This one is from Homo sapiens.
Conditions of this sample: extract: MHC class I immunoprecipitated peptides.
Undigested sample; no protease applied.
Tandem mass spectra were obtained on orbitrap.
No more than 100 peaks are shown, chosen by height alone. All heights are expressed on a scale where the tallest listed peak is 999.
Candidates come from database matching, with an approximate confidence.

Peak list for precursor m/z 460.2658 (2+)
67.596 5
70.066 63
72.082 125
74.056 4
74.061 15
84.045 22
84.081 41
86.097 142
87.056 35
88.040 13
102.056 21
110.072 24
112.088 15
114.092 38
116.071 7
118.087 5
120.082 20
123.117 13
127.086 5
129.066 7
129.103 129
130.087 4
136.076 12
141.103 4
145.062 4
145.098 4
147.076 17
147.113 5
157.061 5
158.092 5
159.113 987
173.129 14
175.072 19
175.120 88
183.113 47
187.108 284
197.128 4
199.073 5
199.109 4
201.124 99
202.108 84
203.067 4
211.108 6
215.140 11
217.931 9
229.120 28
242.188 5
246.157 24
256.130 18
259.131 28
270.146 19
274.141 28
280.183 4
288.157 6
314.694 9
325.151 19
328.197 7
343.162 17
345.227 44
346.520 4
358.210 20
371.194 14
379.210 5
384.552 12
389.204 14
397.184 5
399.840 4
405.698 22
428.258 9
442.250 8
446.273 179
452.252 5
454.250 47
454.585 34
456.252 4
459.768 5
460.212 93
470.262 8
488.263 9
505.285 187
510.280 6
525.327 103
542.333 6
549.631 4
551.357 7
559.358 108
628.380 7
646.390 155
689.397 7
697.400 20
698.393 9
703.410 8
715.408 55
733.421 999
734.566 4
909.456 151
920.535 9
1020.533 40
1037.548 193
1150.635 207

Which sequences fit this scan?
SVSSLTVAR (confident, 99%)

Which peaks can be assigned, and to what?
72.08: imm V
74.06: imm T
86.10: imm L/I
112.09: imm R-NH3
147.08: int(SS-CO)
157.06: int(SS-H2O)
158.09: y1-NH3
159.11: a2
173.13: int(SL-CO)
175.07: int(SS)
175.12: y1
183.11: int(SL-H2O)
187.11: b2
197.13: int(LT-H2O)
201.12: int(SL)
215.14: int(LT)
246.16: y2
256.13: b3-H2O
270.15: int(SSL-H2O)
274.14: b3
280.18: y5^2+
288.16: int(SSL)
314.69: y6-H2O^2+
328.20: y3-NH3
343.16: b4-H2O
345.23: y3
358.21: y7-H2O^2+
389.20: int(SSLT)
428.26: y4-H2O
446.27: y4
542.33: y5-NH3
559.36: y5
628.38: y6-H2O
646.39: y6
715.41: y7-H2O
733.42: y7

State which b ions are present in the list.
b2 and b3.

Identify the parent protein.
WD repeat and FYVE domain-containing protein 3 (WDFY3, Q8IZQ1), residues 1330 to 1338.

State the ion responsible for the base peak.
mz=733.421; ion=y7; description=the last 7 residues (SSLTVAR), charge 1+

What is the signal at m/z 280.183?
m/z 280.183, ion y5^2+, the last 5 residues (LTVAR), charge 2+.